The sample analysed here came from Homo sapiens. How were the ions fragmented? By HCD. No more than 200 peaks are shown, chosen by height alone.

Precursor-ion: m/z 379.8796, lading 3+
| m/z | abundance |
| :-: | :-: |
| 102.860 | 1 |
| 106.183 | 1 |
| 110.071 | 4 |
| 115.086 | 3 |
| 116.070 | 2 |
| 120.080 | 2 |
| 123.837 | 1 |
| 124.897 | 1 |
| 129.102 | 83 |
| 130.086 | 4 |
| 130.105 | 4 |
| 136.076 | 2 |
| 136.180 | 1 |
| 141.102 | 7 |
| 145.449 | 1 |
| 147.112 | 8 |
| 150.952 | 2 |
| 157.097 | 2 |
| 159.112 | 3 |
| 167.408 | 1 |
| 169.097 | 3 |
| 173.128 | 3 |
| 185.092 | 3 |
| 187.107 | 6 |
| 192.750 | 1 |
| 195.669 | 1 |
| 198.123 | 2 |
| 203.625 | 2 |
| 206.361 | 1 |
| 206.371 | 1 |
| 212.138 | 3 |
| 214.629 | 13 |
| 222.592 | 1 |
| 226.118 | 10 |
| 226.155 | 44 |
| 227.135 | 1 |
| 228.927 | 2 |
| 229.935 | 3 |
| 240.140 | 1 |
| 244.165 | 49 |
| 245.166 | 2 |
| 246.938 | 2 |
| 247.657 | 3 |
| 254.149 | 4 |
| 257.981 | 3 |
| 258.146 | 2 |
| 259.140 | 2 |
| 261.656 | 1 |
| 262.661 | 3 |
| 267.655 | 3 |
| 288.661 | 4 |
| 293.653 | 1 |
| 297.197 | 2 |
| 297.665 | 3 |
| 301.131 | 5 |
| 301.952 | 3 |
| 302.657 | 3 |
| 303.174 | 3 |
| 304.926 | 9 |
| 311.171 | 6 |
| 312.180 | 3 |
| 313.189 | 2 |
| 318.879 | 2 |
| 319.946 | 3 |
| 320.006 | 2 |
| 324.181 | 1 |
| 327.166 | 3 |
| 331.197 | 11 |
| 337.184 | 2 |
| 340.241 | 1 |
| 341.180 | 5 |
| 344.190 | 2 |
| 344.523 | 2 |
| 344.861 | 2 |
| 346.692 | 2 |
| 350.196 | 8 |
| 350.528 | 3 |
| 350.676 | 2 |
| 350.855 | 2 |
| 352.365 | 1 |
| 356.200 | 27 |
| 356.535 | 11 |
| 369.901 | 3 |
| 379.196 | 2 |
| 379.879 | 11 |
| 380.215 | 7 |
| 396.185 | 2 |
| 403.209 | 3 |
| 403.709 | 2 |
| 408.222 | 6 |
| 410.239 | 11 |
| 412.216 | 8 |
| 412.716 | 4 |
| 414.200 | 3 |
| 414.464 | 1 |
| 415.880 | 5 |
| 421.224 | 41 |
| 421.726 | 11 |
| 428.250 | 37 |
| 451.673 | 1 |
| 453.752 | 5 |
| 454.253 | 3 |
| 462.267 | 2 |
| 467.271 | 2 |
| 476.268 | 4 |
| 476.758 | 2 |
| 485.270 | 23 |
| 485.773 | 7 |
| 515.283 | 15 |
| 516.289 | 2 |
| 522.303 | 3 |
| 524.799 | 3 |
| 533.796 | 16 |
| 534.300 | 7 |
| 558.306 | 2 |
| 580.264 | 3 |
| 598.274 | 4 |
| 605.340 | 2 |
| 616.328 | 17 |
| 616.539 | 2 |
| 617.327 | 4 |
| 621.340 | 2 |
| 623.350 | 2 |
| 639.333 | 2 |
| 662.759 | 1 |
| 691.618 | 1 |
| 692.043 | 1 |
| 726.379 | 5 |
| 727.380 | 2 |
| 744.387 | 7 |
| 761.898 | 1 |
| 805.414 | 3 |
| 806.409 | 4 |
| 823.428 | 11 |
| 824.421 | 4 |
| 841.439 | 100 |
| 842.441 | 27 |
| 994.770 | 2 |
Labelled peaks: 147.112 y1 +K, 244.165 y2 +P, 331.197 y3 +S, 428.250 y4 +P, 214.629 y4^2, 515.283 y5 +S, 258.146 y5^2, 616.328 y6 +T, 744.387 y7 +Q, 841.439 y8 +P, 421.224 y8^2, 485.270 y9^2 +K, 533.796 y10^2 +P, 356.200 y10^3, 169.097 b2 +AP, 522.303 b5 +KPQ, 261.656 b5^2, 623.350 b6 +T, 312.180 b6^2, 129.102 y1-18, 130.086 y1-17, 226.155 y2-18, 313.189 y3-18, 157.097 y3-18^2, 410.239 y4-18, 726.379 y7-18, 823.428 y8-18, 824.421 y8-17, 412.216 y8-18^2, 476.268 y9-18^2, 476.758 y9-17^2, 605.340 b6-18, 303.174 b6-18^2, 346.692 b7-18^2, 141.102 a2, 379.879 precursor^3, 185.092 SP internal, 198.123 PQ-28 internal, 226.118 PQ internal, 327.166 PQT internal, 414.200 PQTS internal, 130.105 y1-18 13C, 245.166 y2 13C, 356.535 y10^3 13C, 380.215 precursor^3 13C, 412.716 y8-18^2 13C, 421.726 y8^2 13C, 485.773 y9^2 13C, 516.289 y5 13C, 534.300 y10^2 13C, 617.327 y6 13C, 727.380 y7-18 13C, 842.441 y8 13C
Shortlist:
* APKPQTSPSPK 0.99
Modifications: none | Formula: C50H84N14O16 | Error: -1.8 ppm | Intensity explained: 76% | Cleavages seen: 10 of 10 | Protein match: Adenylyl cyclase-associated protein 1 (CAP1, Q01518) | Position in protein: 302-312 | Taxon: Homo sapiens | Precursor neutral mass: 1136.617 Da